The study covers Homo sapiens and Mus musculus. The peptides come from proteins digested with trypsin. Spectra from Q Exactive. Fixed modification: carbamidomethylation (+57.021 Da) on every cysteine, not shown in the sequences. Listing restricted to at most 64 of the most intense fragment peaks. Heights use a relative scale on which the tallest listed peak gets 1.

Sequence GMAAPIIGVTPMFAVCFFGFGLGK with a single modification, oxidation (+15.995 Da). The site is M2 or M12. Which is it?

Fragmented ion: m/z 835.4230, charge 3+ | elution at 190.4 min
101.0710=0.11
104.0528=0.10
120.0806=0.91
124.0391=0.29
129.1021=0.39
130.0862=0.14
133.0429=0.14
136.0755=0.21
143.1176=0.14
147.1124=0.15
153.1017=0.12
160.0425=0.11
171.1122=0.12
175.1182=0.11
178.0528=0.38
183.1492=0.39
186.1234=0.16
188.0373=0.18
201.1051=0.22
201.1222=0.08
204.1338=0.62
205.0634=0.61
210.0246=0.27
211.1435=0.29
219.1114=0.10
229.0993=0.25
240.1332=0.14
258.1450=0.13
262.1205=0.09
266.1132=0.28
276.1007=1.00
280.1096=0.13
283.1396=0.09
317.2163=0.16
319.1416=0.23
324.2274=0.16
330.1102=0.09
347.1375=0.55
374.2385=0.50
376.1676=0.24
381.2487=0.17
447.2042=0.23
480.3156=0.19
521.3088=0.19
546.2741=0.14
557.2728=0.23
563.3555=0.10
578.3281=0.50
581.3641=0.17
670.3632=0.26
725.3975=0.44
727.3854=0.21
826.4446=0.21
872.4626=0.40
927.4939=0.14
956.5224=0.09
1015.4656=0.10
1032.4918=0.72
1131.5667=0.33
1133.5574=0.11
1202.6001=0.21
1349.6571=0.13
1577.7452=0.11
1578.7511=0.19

b2 at 205.0634, b3 at 276.1007 and b4 at 347.1375 can be explained by M2 but not by M12. Site assignment: M2 (GM(+15.99)AAPIIGVTPMFAVCFFGFGLGK).

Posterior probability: 99%
Peak annotations: 104.0528 (immonium M) | 120.0806 (immonium F) | 129.1021 (y1-18) | 130.0862 (y1-17) | 133.0429 (immonium C(cam)) | 143.1176 (int IG-28) | 147.1124 (y1) | 171.1122 (int IG) | 183.1492 (int PI-28) | 186.1234 (y2-18) | 201.1051 (int PM-28) | 201.1222 (int VT) | 204.1338 (y2) | 205.0634 (b2) | 211.1435 (int PI) | 219.1114 (int FA) | 229.0993 (int PM) | 240.1332 (int AAP) | 258.1450 (int GVT) | 276.1007 (b3) | 283.1396 (b4-64) | 317.2163 (y3) | 319.1416 (a4) | 324.2274 (int PII) | 347.1375 (b4) | 374.2385 (y4) | 376.1676 (int PMF) | 381.2487 (int PIIG) | 447.2042 (int PMFA) | 480.3156 (int PIIGV) | 521.3088 (y5) | 546.2741 (int PMFAV) | 557.2728 (b6) | 578.3281 (y6) | 581.3641 (int PIIGVT) | 670.3632 (b7) | 725.3975 (y7) | 727.3854 (b8) | 826.4446 (b9) | 872.4626 (y8) | 927.4939 (b10) | 1015.4656 (y9-17) | 1032.4918 (y9) | 1131.5667 (y10) | 1202.6001 (y11) | 1349.6571 (y12) | 1577.7452 (y14) | 1578.7511 (y14 isotope)